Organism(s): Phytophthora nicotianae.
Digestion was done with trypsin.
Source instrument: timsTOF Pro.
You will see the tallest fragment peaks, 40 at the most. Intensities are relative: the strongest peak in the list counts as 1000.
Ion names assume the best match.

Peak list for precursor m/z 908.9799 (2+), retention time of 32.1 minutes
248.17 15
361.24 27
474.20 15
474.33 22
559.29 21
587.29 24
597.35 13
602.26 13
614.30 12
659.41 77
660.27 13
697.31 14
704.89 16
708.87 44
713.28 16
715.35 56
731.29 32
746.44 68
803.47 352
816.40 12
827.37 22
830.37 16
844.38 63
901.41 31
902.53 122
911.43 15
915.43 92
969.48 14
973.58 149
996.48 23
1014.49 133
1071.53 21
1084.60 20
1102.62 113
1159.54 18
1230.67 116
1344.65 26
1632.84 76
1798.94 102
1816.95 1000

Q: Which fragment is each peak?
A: 361.24 = y3 +LTK, 474.33 = y4 +L, 659.41 = y6 +GQ, 746.44 = y7 +S, 803.47 = y8 +G, 902.53 = y9 +V, 973.58 = y10 +A, 1102.62 = y11 +E, 1230.67 = y12 +Q, 708.87 = y13^2 +W, 1632.84 = y15 +SE, 587.29 = b5, 715.35 = b6 +Q, 844.38 = b7 +E, 915.43 = b8 +A, 1014.49 = b9 +V, 1071.53 = b10 +G, 1084.60 = y11-H2O, 827.37 = b7-NH3, 996.48 = b9-H2O, 559.29 = a5, 1816.95 = prec

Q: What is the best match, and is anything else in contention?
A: {"ALSEWQEAVGSGQLLTK": "99%"}

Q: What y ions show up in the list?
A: y3, y4, y6, y7, y8, y9, y10, y11, y12, y13 and y15.